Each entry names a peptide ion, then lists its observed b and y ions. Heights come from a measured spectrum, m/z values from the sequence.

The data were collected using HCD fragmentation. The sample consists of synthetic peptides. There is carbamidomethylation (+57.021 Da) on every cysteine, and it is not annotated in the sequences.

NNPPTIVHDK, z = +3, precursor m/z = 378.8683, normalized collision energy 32
1. 147.113; 25 = y1
2. 200.103; 13 = y3 2+
3. 229.093; 26 = b2
4. 249.637; 8 = y4 2+
5. 262.140; 46 = y2
6. 306.179; 2 = y5 2+
7. 326.146; 2 = b3
8. 356.703; 3 = y6 2+
9. 399.199; 100 = y3
10. 405.229; 81 = y7 2+
11. 453.756; 41 = y8 2+
12. 498.267; 49 = y4
13. 611.351; 35 = y5
14. 712.399; 52 = y6
15. 809.452; 51 = y7

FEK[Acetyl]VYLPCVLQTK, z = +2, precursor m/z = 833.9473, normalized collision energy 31
1. 147.113; 1 = y1
2. 248.160; 5 = y2
3. 277.118; 9 = b2
4. 376.219; 10 = y3
5. 423.231; 2 = y7 2+
6. 447.224; 85 = b3
7. 489.303; 16 = y4
8. 546.292; 12 = b4
9. 588.372; 5 = y5
10. 709.356; 5 = b5
11. 748.402; 4 = y6
12. 822.440; 3 = b6
13. 845.455; 100 = y7
14. 958.539; 27 = y8
15. 1121.602; 58 = y9
16. 1220.671; 24 = y10
17. 1390.776; 5 = y11

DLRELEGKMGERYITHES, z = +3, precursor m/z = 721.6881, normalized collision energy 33
1. 106.050; 30 = y1
2. 229.118; 23 = b2
3. 235.092; 10 = y2
4. 372.151; 33 = y3
5. 385.219; 13 = b3
6. 473.199; 13 = y4
7. 514.262; 7 = b4
8. 536.776; 10 = b9 2+
9. 611.780; 10 = y10 2+
10. 704.338; 17 = y12 2+
11. 707.859; 20 = b12 2+
12. 756.389; 37 = b6
13. 789.391; 27 = b13 2+
14. 813.410; 17 = b7
15. 845.933; 40 = b14 2+
16. 896.457; 100 = b15 2+
17. 964.986; 47 = b16 2+
18. 1091.512; 17 = y9

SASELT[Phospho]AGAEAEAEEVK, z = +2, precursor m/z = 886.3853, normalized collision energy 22
1. 147.113; 10 = y1
2. 246.181; 10 = y2
3. 375.151; 9 = b4
4. 375.224; 13 = y3
5. 488.235; 19 = b5
6. 504.266; 11 = y4
7. 575.304; 11 = y5
8. 704.346; 14 = y6
9. 740.286; 17 = b7
10. 775.383; 19 = y7
11. 807.351; 20 = y15 2+
12. 904.426; 30 = y8
13. 975.463; 12 = y9
14. 1032.484; 100 = y10
15. 1103.521; 20 = y11
16. 1284.536; 25 = y12

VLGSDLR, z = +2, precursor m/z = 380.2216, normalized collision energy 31
1. 175.119; 8 = y1
2. 213.160; 10 = b2
3. 288.203; 74 = y2
4. 330.687; 1 = y6 2+
5. 403.230; 2 = y3
6. 490.262; 4 = y4
7. 547.283; 100 = y5
8. 660.367; 37 = y6